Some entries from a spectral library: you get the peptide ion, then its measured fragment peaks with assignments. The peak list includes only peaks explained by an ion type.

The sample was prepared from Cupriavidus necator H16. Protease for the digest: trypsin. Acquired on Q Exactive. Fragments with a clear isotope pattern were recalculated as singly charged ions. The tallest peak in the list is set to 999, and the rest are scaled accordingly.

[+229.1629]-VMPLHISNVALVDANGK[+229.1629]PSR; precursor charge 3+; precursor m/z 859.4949
110.072 951 immonium H
112.088 52 immonium R-NH3
157.098 29 internal-PS-CO
158.094 50 y(1)-NH3
175.120 210 y(1)
185.093 37 internal-PS
185.130 30 internal-AL
201.124 40 internal-IS
223.157 74 internal-LH-CO
230.172 789 tag ion
251.152 81 internal-LH
301.246 212 a(1)
329.241 443 b(1)
348.205 101 internal-PLH
359.205 81 y(3)
432.287 72 a(2)
557.332 35 b(3)
642.423 113 a(4)
670.418 700 b(4)
773.484 48 y(5)
779.482 168 a(5)
807.477 956 b(5)
870.497 43 y(6)-NH3
887.530 73 y(6)
958.568 734 y(7)
989.587 131 b(7)-H2O
1007.597 189 b(7)
1056.565 61 y(8)-NH3
1073.597 255 y(8)
1093.642 68 a(8)
1103.629 333 b(8)-H2O
1121.636 428 b(8)
1172.660 240 y(9)
1192.712 155 a(9)
1202.685 41 b(9)-H2O
1220.706 359 b(9)
1268.713 38 y(10)-NH3
1274.717 51 b(10)-NH3
1285.743 207 y(10)
1291.743 322 b(10)
1356.783 350 y(11)
1455.840 62 y(12)
1569.884 42 y(13)
1656.924 310 y(14)
1770.007 141 y(15)
1907.069 156 y(16)
2117.216 202 y(18)
2248.245 28 y(19)
2249.241 71 y(19) iso1
2576.489 999 precursor
Confidence: confident